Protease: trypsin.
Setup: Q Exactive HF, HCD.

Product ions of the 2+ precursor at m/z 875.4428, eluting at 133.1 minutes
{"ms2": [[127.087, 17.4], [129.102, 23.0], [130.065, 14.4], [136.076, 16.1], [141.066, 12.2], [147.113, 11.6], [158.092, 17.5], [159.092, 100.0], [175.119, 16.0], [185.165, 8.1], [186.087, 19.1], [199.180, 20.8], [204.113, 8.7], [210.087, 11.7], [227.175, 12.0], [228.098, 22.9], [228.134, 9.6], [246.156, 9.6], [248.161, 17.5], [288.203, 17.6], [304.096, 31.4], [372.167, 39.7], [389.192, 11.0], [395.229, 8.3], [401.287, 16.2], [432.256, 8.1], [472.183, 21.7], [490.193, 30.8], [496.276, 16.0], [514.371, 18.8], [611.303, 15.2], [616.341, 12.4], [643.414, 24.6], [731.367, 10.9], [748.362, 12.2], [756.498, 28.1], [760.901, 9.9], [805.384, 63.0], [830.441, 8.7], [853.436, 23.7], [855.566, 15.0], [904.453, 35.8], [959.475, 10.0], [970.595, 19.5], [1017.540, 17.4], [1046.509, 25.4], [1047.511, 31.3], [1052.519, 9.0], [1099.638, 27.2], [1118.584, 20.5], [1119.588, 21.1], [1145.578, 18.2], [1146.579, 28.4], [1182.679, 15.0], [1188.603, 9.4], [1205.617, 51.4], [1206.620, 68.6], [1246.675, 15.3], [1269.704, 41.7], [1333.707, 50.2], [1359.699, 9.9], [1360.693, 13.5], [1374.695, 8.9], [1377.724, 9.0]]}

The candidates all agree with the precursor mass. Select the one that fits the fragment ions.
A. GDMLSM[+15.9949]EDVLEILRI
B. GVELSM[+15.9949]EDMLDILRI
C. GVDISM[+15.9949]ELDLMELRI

A

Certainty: 99%
Fragment matches:
288.203  y2
304.096  b3
401.287  y3
514.371  y4
643.414  y5
756.498  y6
855.566  y7
970.595  y8
1099.638  y9
1182.679  y10-CH4SO
1246.675  y10
1269.704  y11-CH4SO
1333.707  y11